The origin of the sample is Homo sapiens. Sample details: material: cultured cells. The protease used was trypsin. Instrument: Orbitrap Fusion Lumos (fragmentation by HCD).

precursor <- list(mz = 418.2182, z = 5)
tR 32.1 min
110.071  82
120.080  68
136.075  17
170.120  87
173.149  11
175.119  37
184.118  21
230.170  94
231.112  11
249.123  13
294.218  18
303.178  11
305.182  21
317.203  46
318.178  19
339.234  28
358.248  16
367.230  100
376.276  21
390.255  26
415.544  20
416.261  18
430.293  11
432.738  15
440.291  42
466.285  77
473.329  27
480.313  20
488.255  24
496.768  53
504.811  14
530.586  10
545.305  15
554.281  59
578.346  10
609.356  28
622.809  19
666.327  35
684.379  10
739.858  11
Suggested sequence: [+229.1629]-HLEFSHDQYRELQR
ID confidence: firm, 99%
Modifications: a TMT 6/10/11-plex tag on the N-terminus | Chemical formula: C89[13C]4H140N27[15N]O27 | Calculated mass: 2086.0547 Da | Share of listed intensity explained: 64% | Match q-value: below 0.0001 | Taxon: Homo sapiens | Observed mass: 2086.055 Da | Residues the ladder does not order: Y9-R10
Ions assigned: [(175.119, "y1+"), (303.178, "y2+"), (416.261, "y3+"), (545.305, "y4+"), (432.738, "y6++"), (496.768, "y7++"), (554.281, "y8++"), (622.809, "y9++"), (415.544, "y9+++"), (666.327, "y10++"), (739.858, "y11++"), (367.230, "b1+"), (184.118, "b1++"), (480.313, "b2+"), (609.356, "b3+"), (305.182, "b3++"), (684.379, "y5-NH3+"), (488.255, "y7-NH3++"), (339.234, "a1+"), (110.071, "immonium H"), (120.080, "immonium F"), (136.075, "immonium Y"), (230.170, "whole tag")]